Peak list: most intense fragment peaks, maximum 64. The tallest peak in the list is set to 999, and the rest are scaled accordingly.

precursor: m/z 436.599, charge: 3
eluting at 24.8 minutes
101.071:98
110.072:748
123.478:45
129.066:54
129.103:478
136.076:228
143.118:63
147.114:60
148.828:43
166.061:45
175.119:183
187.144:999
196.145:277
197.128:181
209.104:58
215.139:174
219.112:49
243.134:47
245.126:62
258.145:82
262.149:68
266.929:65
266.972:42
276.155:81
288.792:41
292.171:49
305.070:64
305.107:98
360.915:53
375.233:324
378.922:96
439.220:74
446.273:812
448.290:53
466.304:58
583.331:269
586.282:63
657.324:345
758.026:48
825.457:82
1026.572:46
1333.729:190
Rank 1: QLKIEIHALSR
Match confidence: confident, 99%
Formula: C58H102N18O16
Theoretical neutral mass: 1306.7721 Da
Explained intensity: 39%
Cleavages seen: 6 of 10
Source protein: Clp R domain-containing protein (SMACR_08097, A0A8S8ZQW4)
Protein's organism: Sordaria macrospora
Explained peaks: {"101.07": "a1", "110.07": "immonium H", "175.12": "y1", "245.13": "y2-NH3", "262.15": "y2", "292.17": "y5²⁺", "375.23": "y3", "446.27": "y4", "466.30": "b4-NH3", "583.33": "y5", "825.46": "y7"}

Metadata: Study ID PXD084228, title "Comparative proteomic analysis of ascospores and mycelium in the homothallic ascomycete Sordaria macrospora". Origin (species): Sordaria macrospora. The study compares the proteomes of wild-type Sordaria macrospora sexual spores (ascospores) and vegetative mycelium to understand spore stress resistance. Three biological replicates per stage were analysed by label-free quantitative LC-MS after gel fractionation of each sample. Sample details: genotype: wild type; medium: SWG medium. Proteins were cut into peptides with trypsin. Instrument and fragmentation method: Q Exactive HF, HCD.